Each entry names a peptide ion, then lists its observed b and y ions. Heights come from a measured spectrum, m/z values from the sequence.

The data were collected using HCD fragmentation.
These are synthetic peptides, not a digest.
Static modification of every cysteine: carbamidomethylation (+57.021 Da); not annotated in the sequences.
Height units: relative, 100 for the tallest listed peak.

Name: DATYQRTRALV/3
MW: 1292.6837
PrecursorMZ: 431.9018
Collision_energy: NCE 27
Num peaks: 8
187.071 11 b2
288.119 2 b3
358.232 4 y6^2
422.262 20 y7^2
458.309 3 y4
503.793 48 y8^2
554.317 100 y9^2
589.836 5 y10^2

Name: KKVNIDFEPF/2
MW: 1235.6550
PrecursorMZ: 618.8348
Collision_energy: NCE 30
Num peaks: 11
166.086 4 y1
257.197 2 b2
263.139 100 y2
356.266 2 b3
470.309 1 b4
487.769 2 b8^2
536.295 5 b9^2
583.393 5 b5
698.420 5 b6
845.488 5 b7
974.531 47 b8

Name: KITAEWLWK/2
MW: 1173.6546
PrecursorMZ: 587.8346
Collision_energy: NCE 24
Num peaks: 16
242.186 17 b2
333.192 16 y2
343.234 3 b3
414.271 2 b4
446.276 4 y3
514.782 1 b8^2
523.787 1 y8^2
543.314 5 b5
632.355 9 y4
729.393 4 b6
761.398 6 y5
832.435 12 y6
842.477 16 b7
933.483 100 y7
1028.556 13 b8
1046.567 48 y8

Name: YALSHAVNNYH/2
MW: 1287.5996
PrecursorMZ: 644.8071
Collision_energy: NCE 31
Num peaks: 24
156.077 100 y1
235.108 35 b2
319.140 12 y2
348.192 6 b3
427.699 18 y7^2
433.183 6 y3
435.224 2 b4
471.215 23 y8^2
485.741 2 b9^2
527.757 20 y9^2
547.226 13 y4
563.275 15 y10^2
572.283 8 b5
643.320 12 b6
646.294 15 y5
717.331 28 y6
742.388 10 b7
854.390 18 y7
856.431 5 b8
941.422 17 y8
970.474 13 b9
1054.506 6 y9
1125.544 2 y10
1133.537 18 b10

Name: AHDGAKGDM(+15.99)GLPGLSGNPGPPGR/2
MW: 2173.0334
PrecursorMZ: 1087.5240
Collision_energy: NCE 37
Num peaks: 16
209.103 26 b2
324.130 17 b3
329.193 6 y3
381.152 16 b4
426.246 11 y4
452.189 28 b5
483.267 8 y5
580.320 33 y6
751.385 8 y8
752.332 12 b8
838.417 16 y9
1008.522 8 y11
1069.473 6 b11
1105.575 100 y12
1275.680 18 y14
1594.764 7 y17

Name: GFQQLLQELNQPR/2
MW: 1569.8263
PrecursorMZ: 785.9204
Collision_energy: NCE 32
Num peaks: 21
175.119 7 y1
205.097 19 b2
272.172 57 y2
333.156 23 b3
400.230 16 y3
461.214 15 b4
514.273 28 y4
574.298 20 b5
627.357 32 y5
687.382 8 b6
756.400 46 y6
757.410 10 y12^2
815.441 2 b7
884.458 91 y7
944.484 4 b8
997.543 100 y8
1057.568 1 b9
1110.627 46 y9
1238.685 28 y10
1299.669 2 b11
1366.744 2 y11

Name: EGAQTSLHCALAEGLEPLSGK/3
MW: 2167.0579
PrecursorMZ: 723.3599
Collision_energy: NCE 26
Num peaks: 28
147.113 15 y1
187.071 11 b2
204.134 9 y2
258.108 15 b3
291.166 17 y3
386.167 6 b4
500.769 7 y10^2
501.303 82 y5
528.232 19 b10^2
584.774 14 b11^2
620.293 16 b12^2
630.346 32 y6
684.814 5 b13^2
713.325 14 b14^2
741.375 12 y14^2
743.430 23 y7
800.451 100 y8
841.433 19 y16^2
891.956 30 y17^2
929.494 67 y9
955.986 19 y18^2
991.504 8 y19^2
1000.531 69 y10
1020.015 5 y20^2
1055.458 15 b10
1113.615 9 y11
1168.542 10 b11
1239.579 7 b12

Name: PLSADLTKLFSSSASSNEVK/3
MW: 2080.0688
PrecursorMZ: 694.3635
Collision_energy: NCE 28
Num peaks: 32
147.113 10 y1
211.144 42 b2
246.181 11 y2
298.176 13 b3
369.213 4 b4
470.279 8 b9^2
484.240 11 b5
543.813 4 b10^2
576.299 8 y5
587.329 2 b11^2
597.324 8 b6
663.331 19 y6
692.359 9 y13^2
698.372 8 b7
709.880 3 b14^2
734.368 17 y7
742.883 8 y14^2
799.425 18 y15^2
821.400 17 y8
826.467 6 b8
853.933 1 b17^2
856.939 14 y16^2
892.457 14 y17^2
908.432 23 y9
918.455 5 b18^2
935.973 100 y18^2
939.551 4 b9
992.515 28 y19^2
995.464 39 y10
1142.532 28 y11
1255.616 14 y12
1383.711 3 y13

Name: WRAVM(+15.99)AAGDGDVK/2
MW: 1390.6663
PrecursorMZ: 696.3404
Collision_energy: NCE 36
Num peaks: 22
147.113 77 y1
246.181 100 y2
343.188 11 b2
361.208 6 y3
366.187 6 b6^2
414.225 5 b3
418.230 29 y4
513.293 9 b4
533.257 3 y5
590.278 8 y6
660.329 6 b5
661.315 5 y7
731.366 9 b6
732.352 6 y8
802.403 12 b7
859.424 5 b8
879.388 3 y9
974.451 17 b9
1031.473 5 b10
1049.493 5 y11
1146.500 72 b11
1245.568 3 b12

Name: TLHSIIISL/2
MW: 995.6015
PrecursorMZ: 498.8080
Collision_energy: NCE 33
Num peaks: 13
110.071 8 Imm-H
132.102 50 y1
215.139 1 b2
219.134 100 y2
332.218 3 y3
333.203 1 b6^2
352.198 22 b3
433.261 4 b8^2
439.230 32 b4
552.314 49 b5
665.398 61 b6
778.482 9 b7
865.514 2 b8

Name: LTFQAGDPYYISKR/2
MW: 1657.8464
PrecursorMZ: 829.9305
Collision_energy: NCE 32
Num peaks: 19
175.119 10 y1
215.139 9 b2
303.214 1 y2
390.246 9 y3
463.758 5 y7^2
490.266 5 b4
503.330 7 y4
561.303 2 b5
649.330 6 y11^2
666.393 5 y5
722.865 7 y12^2
733.352 4 b7
773.388 5 y13^2
926.509 100 y7
1041.536 7 y8
1098.558 31 y9
1169.595 37 y10
1297.654 6 y11
1444.722 2 y12